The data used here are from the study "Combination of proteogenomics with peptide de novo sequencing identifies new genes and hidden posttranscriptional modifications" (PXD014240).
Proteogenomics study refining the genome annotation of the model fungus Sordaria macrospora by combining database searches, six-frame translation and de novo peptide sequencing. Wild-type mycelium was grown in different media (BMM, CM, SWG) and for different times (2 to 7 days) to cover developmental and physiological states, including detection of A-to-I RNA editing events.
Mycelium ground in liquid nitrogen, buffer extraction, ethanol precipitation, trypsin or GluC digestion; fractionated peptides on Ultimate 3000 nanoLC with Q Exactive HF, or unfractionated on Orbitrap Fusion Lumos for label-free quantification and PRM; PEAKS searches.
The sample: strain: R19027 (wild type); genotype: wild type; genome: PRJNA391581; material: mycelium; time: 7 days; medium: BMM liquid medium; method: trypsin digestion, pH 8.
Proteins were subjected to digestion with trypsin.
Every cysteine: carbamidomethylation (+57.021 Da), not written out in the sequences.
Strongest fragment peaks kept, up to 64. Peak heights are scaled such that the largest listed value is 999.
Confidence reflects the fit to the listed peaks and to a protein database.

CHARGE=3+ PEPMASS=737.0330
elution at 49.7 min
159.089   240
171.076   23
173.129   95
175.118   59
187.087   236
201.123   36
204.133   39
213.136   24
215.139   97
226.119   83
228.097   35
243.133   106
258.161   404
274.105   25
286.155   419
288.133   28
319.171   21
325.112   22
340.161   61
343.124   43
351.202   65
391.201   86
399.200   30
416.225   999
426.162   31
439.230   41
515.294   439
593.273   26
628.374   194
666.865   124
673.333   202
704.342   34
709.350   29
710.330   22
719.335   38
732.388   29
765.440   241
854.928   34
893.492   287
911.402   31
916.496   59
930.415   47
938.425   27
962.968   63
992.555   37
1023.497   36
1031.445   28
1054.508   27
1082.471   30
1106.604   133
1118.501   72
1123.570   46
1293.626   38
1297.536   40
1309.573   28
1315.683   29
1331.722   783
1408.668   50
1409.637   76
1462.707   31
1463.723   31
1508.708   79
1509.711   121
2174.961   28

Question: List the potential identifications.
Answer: VWTDGSTMPQNVQHIVPSGR
Posterior probability: 99%

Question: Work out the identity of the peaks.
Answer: y1 = 175.118, y3 = 319.171, y4 = 416.225, y5 = 515.294, y6 = 628.374, y7 = 765.440, y8 = 893.492, y9 = 992.555, y10 = 1106.604, y12 = 1331.722, b2 = 286.155, y4-NH3 = 399.200, a2 = 258.161, int. PQ = 226.119, int. TDG = 274.105, int. WT = 288.133, int. PQN = 340.161, int. PQNV = 439.230, int. PQNVQH = 704.342, immonium W = 159.089

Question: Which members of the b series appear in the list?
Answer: b2.

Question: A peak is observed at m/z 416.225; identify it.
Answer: The ion y4 accounts for m/z 416.225: the last 4 residues (PSGR), charge 1+.

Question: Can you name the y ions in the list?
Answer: y1, y3, y4, y5, y6, y7, y8, y9, y10 and y12.

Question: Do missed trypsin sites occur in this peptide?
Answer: Zero missed sites.